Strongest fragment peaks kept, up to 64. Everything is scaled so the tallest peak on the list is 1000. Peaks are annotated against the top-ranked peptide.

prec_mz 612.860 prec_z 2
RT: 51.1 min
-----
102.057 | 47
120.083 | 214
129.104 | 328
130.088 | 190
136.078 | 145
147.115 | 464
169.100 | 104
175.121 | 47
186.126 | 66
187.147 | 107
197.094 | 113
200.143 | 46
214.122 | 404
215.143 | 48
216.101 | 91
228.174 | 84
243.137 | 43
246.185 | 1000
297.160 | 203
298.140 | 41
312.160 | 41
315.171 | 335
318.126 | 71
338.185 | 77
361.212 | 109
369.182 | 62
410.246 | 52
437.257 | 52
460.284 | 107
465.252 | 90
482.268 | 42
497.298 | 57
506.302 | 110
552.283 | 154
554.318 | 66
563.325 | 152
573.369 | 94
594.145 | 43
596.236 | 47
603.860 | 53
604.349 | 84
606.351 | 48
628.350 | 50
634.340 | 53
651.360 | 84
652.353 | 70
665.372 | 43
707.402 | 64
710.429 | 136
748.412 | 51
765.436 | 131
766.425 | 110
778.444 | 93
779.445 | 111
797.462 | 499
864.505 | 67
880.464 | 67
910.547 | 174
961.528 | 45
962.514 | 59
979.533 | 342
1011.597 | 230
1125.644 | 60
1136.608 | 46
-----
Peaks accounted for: 147.115 is y(1) +K | 246.185 is y(2) +V | 361.212 is y(3) +D | 460.284 is y(4) +V | 573.369 is y(5) +L | 710.429 is y(6) +H | 797.462 is y(7) +S | 910.547 is y(8) +I | 1011.597 is y(9) +T | 506.302 is y(9)(2+) | 1125.644 is y(10) +N | 563.325 is y(10)(2+) | 214.122 is b(2) +VN | 315.171 is b(3) +T | 652.353 is b(6) +ISH | 765.436 is b(7) +L | 864.505 is b(8) +V | 979.533 is b(9) +D | 129.104 is y(1)-18 | 130.088 is y(1)-17 | 228.174 is y(2)-18 | 779.445 is y(7)-18 | 497.298 is y(9)-18(2+) | 554.318 is y(10)-18(2+) | 197.094 is b(2)-17 | 297.160 is b(3)-18 | 410.246 is b(4)-18 | 634.340 is b(6)-18 | 748.412 is b(7)-17 | 961.528 is b(9)-18 | 962.514 is b(9)-17 | 186.126 is a(2) | 604.349 is p-17(2+) | 187.147 is internal TI-28 | 215.143 is internal TI | 216.101 is internal NT | 338.185 is internal ISH | 437.257 is internal SHLV | 465.252 is internal HLVD
First choice: VNTISHLVDVK [high, 99%]
Modified residues: none; Formula: C54H93N15O17; Monoisotopic mass: 1223.6874 Da; From protein: Large ribosomal subunit protein uL30 (rpmD, A0A2R7ZU34); Termini: one end was not made by the enzyme; Order not fixed by the main ion series: none

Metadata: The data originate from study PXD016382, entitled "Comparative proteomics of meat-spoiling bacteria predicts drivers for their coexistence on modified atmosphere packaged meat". Experimental condition: material: bacterial cells; medium: meat simulation medium; time: exponential growth phase. The digest was prepared with trypsin. Instrument: Q Exactive HF-X (fragmentation by HCD).